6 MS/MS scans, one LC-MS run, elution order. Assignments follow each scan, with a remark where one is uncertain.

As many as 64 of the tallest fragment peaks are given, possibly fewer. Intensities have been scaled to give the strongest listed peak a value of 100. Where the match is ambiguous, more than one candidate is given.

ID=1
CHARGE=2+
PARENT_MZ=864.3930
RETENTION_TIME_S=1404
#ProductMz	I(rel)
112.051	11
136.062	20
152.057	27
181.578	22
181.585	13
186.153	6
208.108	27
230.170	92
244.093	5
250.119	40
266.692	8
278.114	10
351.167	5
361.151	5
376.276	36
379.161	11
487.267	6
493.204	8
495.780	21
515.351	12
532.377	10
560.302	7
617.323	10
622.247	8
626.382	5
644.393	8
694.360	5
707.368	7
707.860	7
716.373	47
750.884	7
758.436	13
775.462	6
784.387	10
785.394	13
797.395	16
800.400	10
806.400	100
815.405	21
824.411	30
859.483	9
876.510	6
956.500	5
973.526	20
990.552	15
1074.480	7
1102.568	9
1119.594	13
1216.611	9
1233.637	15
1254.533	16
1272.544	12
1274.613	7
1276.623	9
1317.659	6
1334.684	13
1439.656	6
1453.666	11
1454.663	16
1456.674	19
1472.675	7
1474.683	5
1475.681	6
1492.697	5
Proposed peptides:
#1 (+42.01)-SS(+79.97)PTNENTNERK(+229.16) (prob. 98%)
Modifications: acetylation on the N-terminus, phosphorylation on S2 and a TMT 6/10/11-plex tag on K12
Taxon: Plasmodium falciparum
Residues whose order the peaks leave open: S1-S2, N9-E10
Ions assigned: tag ion at 230.17, y1+ at 376.28, y6-NH3++ at 487.27, y6++ at 495.78, y2-NH3+ at 515.35, y2+ at 532.38, y7++ at 560.30, y8++ at 617.32, y3-NH3+ at 644.39, y10-H2O++ at 707.37, y10-NH3++ at 707.86, y10++ at 716.37, y11-H3PO4++ at 750.88, y4-NH3+ at 758.44, y4+ at 775.46, prec-H3PO4++ at 815.41, y5-NH3+ at 859.48, y5+ at 876.51, y6-NH3+ at 973.53, y6+ at 990.55, y7-NH3+ at 1102.57, y7+ at 1119.59, y8-NH3+ at 1216.61, y8+ at 1233.64, b11-H3PO4+ at 1254.53, y9-NH3+ at 1317.66, y9+ at 1334.68

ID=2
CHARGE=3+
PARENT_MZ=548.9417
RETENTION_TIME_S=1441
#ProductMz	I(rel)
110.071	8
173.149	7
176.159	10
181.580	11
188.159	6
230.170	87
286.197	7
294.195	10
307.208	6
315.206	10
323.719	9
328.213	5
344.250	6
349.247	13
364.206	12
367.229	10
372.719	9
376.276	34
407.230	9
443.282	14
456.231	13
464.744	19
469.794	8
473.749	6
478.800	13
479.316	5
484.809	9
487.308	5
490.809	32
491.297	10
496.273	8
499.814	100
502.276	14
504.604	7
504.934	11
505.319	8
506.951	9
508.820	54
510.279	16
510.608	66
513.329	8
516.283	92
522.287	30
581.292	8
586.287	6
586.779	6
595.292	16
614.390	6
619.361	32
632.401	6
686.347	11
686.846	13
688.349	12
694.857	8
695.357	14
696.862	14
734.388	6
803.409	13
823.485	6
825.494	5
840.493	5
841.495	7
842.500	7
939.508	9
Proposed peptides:
#1 (+229.16)-RSRDS(+79.97)DNEK(+229.16) (prob. 99%)
Modifications: a TMT 6/10/11-plex tag on the N-terminus, phosphorylation on S5 and a TMT 6/10/11-plex tag on K9
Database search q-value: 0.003
Taxon: Plasmodium falciparum
Residues whose order the peaks leave open: R1-R3
Ions assigned: tag ion at 230.17, b3++ at 315.21, b4-NH3++ at 364.21, b4++ at 372.72, y1+ at 376.28, b5-H3PO4++ at 407.23, b6-H3PO4++ at 464.74, y2-H2O+ at 487.31, y2+ at 505.32, prec-H3PO4+++ at 516.28, y8-H3PO4++ at 581.29, b8-H3PO4++ at 586.29, y3+ at 619.36, y4+ at 734.39, y5-H3PO4+ at 803.41

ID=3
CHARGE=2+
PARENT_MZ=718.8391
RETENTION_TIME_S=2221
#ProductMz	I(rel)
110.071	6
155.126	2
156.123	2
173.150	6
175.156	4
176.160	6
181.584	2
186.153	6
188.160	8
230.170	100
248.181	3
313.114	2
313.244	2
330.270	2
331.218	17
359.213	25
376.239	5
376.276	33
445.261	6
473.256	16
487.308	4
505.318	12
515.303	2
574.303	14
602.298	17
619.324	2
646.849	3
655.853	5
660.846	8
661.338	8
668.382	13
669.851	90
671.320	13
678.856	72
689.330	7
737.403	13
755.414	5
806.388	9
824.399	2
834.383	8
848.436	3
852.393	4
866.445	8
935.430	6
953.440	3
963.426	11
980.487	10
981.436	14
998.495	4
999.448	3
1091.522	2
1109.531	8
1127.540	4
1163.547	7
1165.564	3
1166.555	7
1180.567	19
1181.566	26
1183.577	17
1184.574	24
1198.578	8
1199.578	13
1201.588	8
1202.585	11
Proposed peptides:
#1 (+229.16)-ENES(+79.97)YEK(+229.16) (prob. 98%)
Modifications: a TMT 6/10/11-plex tag on the N-terminus, phosphorylation on S4 and a TMT 6/10/11-plex tag on K7
Taxon: Plasmodium falciparum
Residues whose order the peaks leave open: none
Ions assigned: tag ion at 230.17, a1+ at 331.22, b1+ at 359.21, y1+ at 376.28, a2+ at 445.26, b2+ at 473.26, y2-H2O+ at 487.31, y2+ at 505.32, a3+ at 574.30, b3+ at 602.30, y3+ at 668.38, prec-H3PO4++ at 669.85, b4-H3PO4+ at 671.32, y4-H3PO4+ at 737.40, b5-H3PO4+ at 834.38, y5-H3PO4+ at 866.45, b6-H3PO4+ at 963.43, y6-H3PO4+ at 980.49

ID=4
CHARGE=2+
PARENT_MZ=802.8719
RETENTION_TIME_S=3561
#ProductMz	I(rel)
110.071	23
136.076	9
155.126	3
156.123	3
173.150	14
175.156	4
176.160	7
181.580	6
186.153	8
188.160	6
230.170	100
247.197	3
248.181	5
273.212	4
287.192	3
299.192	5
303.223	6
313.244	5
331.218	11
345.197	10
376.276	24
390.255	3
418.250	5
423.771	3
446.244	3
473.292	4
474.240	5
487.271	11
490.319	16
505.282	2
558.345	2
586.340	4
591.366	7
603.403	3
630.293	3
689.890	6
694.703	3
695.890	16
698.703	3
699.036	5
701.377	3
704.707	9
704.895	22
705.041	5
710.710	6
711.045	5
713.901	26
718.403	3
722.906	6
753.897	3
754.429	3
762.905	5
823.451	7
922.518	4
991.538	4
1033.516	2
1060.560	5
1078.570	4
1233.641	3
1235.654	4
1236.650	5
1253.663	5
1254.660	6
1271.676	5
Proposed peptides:
#1 (+229.16)-TSS(+79.97)VS(+79.97)YTNK(+229.16) (prob. 95%)
Modifications: a TMT 6/10/11-plex tag on the N-terminus, phosphorylation on S3, phosphorylation on S5 and a TMT 6/10/11-plex tag on K9
Taxon: Plasmodium falciparum
Residues whose order the peaks leave open: S3-S5
Ions assigned: imm Y at 136.08, tag ion at 230.17, a1+ at 303.22, b1+ at 331.22, y1+ at 376.28, a2+ at 390.26, b2+ at 418.25, y2-NH3+ at 473.29, b3-H3PO4+ at 487.27, y2+ at 490.32, b4-H3PO4+ at 586.34, y3+ at 591.37, y4+ at 754.43, y5-H3PO4+ at 823.45, y6-H3PO4+ at 922.52

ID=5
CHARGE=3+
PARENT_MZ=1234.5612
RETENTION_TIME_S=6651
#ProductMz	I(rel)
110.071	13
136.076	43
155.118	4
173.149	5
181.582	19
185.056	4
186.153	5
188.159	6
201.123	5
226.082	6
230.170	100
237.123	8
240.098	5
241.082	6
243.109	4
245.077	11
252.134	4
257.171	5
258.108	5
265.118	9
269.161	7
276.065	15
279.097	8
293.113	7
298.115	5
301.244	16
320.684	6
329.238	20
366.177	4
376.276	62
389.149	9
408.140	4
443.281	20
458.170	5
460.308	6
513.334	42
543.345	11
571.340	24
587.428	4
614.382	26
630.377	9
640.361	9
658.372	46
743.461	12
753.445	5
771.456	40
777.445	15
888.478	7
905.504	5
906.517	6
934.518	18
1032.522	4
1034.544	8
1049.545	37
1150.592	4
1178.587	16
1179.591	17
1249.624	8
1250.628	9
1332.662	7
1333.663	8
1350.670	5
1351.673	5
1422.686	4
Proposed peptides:
#1 (+229.16)-VNQSLYDEATYEENNS(+79.97)IC(+57.02)DIEQYTHK(+229.16) (prob. 70%)
#2 (+229.16)-VNQSLYDEATY(+79.97)EENNSIC(+57.02)DIEQYTHK(+229.16) (prob. 25%)
The fragments leave the site open.
Taxon: Plasmodium falciparum
Ions assigned (top candidate): imm H at 110.07, imm Y at 136.08, int SL at 201.12, tag ion at 230.17, int TY-CO at 237.12, int EQ-H2O at 240.10, int NQ at 243.11, int DE at 245.08, y2++ at 257.17, int EQ at 258.11, int TY at 265.12, int C(+57.02)D at 276.07, int YD at 279.10, int YE at 293.11, a1+ at 301.24, b1+ at 329.24, y1+ at 376.28, int IC(+57.02)D at 389.15, int YDE at 408.14, b2+ at 443.28, y2+ at 513.33, a3+ at 543.35, b3+ at 571.34, y3+ at 614.38, a4+ at 630.38, b4-H2O+ at 640.36, b4+ at 658.37, a5+ at 743.46, b5-H2O+ at 753.45, b5+ at 771.46, y4+ at 777.45, y5-NH3+ at 888.48, y5+ at 905.50, b6+ at 934.52, b7-NH3+ at 1032.52, y6+ at 1034.54, b7+ at 1049.55, a8+ at 1150.59, b8+ at 1178.59, b8+ 13C at 1179.59, b9+ at 1249.62, b9+ 13C at 1250.63, b10-H2O+ at 1332.66, b10-H2O+ 13C at 1333.66, b10+ at 1350.67, b10+ 13C at 1351.67, y9+ at 1422.69

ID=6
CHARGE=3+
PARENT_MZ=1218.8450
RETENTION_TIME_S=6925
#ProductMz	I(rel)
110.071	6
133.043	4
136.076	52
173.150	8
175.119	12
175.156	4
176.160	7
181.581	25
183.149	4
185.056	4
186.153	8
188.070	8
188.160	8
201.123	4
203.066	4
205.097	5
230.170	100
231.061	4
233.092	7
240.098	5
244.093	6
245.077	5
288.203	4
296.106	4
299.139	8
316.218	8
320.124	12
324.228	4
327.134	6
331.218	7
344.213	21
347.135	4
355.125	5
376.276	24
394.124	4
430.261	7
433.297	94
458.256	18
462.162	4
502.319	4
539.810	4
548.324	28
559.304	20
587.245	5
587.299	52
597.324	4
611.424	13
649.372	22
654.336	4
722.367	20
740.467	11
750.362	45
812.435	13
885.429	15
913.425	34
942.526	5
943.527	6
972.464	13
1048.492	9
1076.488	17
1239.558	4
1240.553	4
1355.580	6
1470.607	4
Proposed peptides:
#1 (+229.16)-NNEYYYYDDEQDLDSYNGLC(+57.02)YT(+79.97)NGK(+229.16) (prob. 50%)
#2 (+229.16)-NNEYYYYDDEQDLDSYNGLC(+57.02)Y(+79.97)TNGK(+229.16) (prob. 25%)
#3 (+229.16)-NNEYYYYDDEQDLDSY(+79.97)NGLC(+57.02)YTNGK(+229.16) (prob. 10%)
The fragments leave the site open.
Taxon: Plasmodium falciparum
Ions assigned (top candidate): imm C(cam) at 133.04, imm Y at 136.08, int DS-H2O at 185.06, int DS at 203.07, tag ion at 230.17, int DD at 231.06, int NE at 244.09, int DE at 245.08, int YY-CO at 299.14, a1+ at 316.22, int YY at 327.13, b1+ at 344.21, y1+ at 376.28, int YDD at 394.12, a2+ at 430.26, y2+ at 433.30, b2+ at 458.26, a3+ at 559.30, b3+ at 587.30, a4+ at 722.37, b4+ at 750.36, a5+ at 885.43, b5+ at 913.43, a6+ at 1048.49, b6+ at 1076.49, b7+ at 1239.56, b7+ 13C at 1240.55

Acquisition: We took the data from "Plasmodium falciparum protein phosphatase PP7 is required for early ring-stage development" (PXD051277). The sample analysed here came from Plasmodium falciparum 3D7. Recorded for this sample: strain: 3D7 DiCre PP7-HA:loxP; material: schizonts (saponin-lysed parasite pellet); medium: RPMI 1640 with Albumax II in human erythrocytes; extract: SMOAC phosphopeptide enrichment, basic reversed-phase fractionation; tmt channels: vehicle (DMSO) vs rapamycin-induced PP7 disruption, 5 each; fraction: fraction 4. Protein digestion was performed with trypsin. Mass spectrometer: Orbitrap Eclipse. Fragmentation method: HCD.